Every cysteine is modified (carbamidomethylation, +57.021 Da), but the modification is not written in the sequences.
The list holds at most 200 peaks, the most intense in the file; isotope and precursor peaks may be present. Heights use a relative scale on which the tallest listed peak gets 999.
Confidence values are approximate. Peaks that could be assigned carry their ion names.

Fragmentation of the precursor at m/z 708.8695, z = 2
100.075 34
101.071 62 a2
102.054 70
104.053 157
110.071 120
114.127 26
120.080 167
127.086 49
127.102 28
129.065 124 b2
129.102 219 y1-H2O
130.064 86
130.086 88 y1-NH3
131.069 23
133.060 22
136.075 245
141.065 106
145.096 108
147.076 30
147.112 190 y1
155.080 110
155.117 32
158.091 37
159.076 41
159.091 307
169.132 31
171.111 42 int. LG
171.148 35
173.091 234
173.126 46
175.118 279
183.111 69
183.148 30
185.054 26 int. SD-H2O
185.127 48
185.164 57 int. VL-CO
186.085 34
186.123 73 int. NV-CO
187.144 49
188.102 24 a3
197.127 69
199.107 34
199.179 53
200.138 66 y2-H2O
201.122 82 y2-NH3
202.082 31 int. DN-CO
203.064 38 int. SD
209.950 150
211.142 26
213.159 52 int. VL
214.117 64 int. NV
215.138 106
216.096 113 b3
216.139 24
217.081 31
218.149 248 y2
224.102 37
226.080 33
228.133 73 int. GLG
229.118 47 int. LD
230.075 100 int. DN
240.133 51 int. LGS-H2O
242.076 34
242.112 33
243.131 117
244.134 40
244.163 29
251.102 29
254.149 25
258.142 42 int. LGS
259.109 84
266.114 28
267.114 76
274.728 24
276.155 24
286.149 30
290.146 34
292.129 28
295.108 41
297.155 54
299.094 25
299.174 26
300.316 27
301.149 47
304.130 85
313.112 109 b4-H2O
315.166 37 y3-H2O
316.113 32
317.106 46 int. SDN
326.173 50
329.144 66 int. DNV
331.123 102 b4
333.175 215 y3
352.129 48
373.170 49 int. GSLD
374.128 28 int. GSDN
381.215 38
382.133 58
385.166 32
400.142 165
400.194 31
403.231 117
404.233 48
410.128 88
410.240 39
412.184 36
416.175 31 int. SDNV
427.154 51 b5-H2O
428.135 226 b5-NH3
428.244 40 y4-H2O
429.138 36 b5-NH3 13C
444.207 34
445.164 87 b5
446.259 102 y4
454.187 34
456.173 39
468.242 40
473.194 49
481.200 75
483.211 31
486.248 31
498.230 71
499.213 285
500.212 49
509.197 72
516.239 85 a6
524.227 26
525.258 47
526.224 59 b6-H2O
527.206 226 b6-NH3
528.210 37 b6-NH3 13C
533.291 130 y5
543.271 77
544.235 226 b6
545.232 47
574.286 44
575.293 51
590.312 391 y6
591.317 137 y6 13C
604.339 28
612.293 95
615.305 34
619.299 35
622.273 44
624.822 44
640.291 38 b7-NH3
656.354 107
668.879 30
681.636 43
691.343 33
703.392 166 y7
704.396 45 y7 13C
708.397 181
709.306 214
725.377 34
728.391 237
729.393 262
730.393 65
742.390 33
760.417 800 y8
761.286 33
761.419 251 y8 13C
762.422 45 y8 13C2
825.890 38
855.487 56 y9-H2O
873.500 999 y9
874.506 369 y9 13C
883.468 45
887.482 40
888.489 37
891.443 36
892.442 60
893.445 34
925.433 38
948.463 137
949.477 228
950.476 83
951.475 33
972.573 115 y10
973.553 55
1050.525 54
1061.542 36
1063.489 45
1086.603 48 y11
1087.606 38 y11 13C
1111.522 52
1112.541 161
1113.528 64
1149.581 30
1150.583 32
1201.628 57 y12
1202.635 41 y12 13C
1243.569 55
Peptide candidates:
#1 AGSDNVLGLGSLDAK: 0.99
Modifications: none | Elemental formula: C59H101N17O23 | Calculated monoisotopic mass: 1415.7256 Da | Precursor error: -0.8 ppm | Intensity explained: 45% | Termini: one end was not made by the enzyme | Stretches of unproven order: A1-G2

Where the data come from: Proteins were digested with trypsin. For these measurements the instrument was Q Exactive HF-X.